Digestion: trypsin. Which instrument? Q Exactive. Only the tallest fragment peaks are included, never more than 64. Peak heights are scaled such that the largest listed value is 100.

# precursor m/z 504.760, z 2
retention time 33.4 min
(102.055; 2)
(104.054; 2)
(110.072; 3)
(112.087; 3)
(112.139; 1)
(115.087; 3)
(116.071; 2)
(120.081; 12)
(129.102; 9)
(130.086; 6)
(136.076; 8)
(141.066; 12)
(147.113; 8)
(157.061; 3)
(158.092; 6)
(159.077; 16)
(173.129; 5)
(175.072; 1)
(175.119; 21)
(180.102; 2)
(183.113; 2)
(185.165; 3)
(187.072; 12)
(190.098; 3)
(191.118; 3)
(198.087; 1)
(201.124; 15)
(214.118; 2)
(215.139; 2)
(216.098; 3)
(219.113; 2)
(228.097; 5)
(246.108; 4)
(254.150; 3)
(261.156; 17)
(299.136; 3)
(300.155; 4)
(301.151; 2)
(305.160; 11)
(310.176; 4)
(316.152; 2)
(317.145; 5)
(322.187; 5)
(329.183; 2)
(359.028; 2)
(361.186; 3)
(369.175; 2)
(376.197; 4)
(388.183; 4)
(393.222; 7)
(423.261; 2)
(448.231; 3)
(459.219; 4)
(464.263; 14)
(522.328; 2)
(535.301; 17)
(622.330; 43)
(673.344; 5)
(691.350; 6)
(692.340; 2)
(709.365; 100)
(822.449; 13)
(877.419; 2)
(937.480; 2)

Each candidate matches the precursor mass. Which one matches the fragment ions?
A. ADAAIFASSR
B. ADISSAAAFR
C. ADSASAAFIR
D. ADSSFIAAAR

B. b and y ions matched in the spectrum: 4 for A, 11 for B, 4 for C and 4 for D.

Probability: 99%
Explained peaks: imm R-NH3 112.09 | imm F 120.08 | int. SS-H2O 157.06 | y1-NH3 158.09 | a2 159.08 | int. IS-CO 173.13 | int. SS 175.07 | y1 175.12 | int. IS-H2O 183.11 | b2 187.07 | int. AF-CO 191.12 | int. IS 201.12 | int. AAA 214.12 | int. AF 219.11 | int. SSA-H2O 228.10 | int. SSA 246.11 | b3 300.16 | int. SAAA 301.15 | y2-NH3 305.16 | int. DIS 316.15 | int. SSAA 317.15 | y2 322.19 | int. AAAF 361.19 | b4-H2O 369.18 | y3-NH3 376.20 | y3 393.22 | y4 464.26 | y5 535.30 | y6 622.33 | y7-H2O 691.35 | y7-NH3 692.34 | y7 709.37 | y8 822.45 | y9 937.48